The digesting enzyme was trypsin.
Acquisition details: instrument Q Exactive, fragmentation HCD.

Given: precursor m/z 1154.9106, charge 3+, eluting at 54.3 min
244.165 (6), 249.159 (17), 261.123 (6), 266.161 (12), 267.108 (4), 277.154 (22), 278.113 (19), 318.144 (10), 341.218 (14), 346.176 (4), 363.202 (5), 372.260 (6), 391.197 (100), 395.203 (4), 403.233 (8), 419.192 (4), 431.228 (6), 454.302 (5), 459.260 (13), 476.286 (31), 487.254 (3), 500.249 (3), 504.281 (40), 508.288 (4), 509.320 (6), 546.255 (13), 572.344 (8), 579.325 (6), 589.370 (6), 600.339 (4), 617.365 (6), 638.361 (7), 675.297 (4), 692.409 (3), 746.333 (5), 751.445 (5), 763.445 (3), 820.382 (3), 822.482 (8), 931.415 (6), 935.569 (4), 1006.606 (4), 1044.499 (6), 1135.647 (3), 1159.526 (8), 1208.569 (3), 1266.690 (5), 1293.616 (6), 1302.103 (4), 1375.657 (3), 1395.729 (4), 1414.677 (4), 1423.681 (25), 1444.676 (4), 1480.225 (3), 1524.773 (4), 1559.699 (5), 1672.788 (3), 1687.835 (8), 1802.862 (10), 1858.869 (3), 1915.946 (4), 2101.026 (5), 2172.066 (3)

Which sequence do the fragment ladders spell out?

Charge 3+ and m/z 1154.9106 put the neutral mass of the precursor at 3461.710 Da.

y ladder (C-terminus first), start = water + proton (19.018):
y2 244.165: +225.147 = a gap consistent with K + P
y3 372.260: +128.095 = K
y4 509.320: +137.060 = H
y5 638.361: +129.041 = E
y6 751.445: +113.084 = L/I
y7 822.482: +71.037 = A
y8 935.569: +113.087 = L/I
y9 1006.606: +71.037 = A
y10 1135.647: +129.041 = E
y11 1266.690: +131.043 = M
y12 1395.729: +129.039 = E
y13 1524.773: +129.044 = E
y14 1687.835: +163.062 = Y
y15 1802.862: +115.027 = D
y16 1915.946: +113.084 = L/I
y18 2101.026: +185.080 = a gap consistent with A + N, or G + Q
y19 2172.066: +71.040 = A
Remainder from the last y ion to MH+: 1290.65 = unidentified residues

Starting from a proton (1.007), the b series reads from the N-terminus:
b2 277.154: +276.147 = a gap consistent with L/I + Y
b3 391.197: +114.043 = N
b4 504.281: +113.084 = L/I
b5 617.365: +113.084 = L/I

Given the precursor mass, the b ion at 617.365 and the y ion at 2172.066 break bonds that are 674.29 apart: unidentified residues

So far the sequence reads [gap 276.147]NLL[gap 674.29]A[gap 185.080]LDYEEMEALALEHK[gap 225.147], with masses in place of the unread parts. Mass does not tell L from I, so L stands for either.

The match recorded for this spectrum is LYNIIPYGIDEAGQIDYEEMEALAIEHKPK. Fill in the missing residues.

276.147: LY, 276.147 by calculation
674.29: PYGIDE, 674.291 by calculation
185.080: GQ, 185.080 by calculation
225.147: PK, 225.148 by calculation
Whole peptide: calculated 3461.706 Da, measured 3461.710.

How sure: 0.99
Assignments: 244.165 (y2+), 249.159 (a2+), 261.123 (int(PY)), 266.161 (int(HK)), 267.108 (int(EH)), 277.154 (b2+), 278.113 (int(YN)), 318.144 (int(PYG)), 341.218 (int(NII)), 363.202 (a3+), 372.260 (y3+), 391.197 (b3+), 395.203 (int(EHK)), 403.233 (y7-NH3++), 431.228 (int(IPYG)), 476.286 (a4+), 487.254 (b4-NH3+), 504.281 (b4+), 508.288 (int(IEHK)), 509.320 (y4+), 546.255 (int(PYGID)), 589.370 (a5+), 600.339 (b5-NH3+), 617.365 (b5+), 638.361 (y5+), 675.297 (int(PYGIDE)), 751.445 (y6+), 822.482 (y7+), 935.569 (y8+), 1006.606 (y9+), 1135.647 (y10+), 1208.569 (y21++), 1266.690 (y11+), 1293.616 (y23++), 1395.729 (y12+), 1414.677 (y25-H2O++), 1423.681 (y25++), 1480.225 (y26++), 1524.773 (y13+), 1687.835 (y14+), 1802.862 (y15+), 1915.946 (y16+), 2101.026 (y18+), 2172.066 (y19+)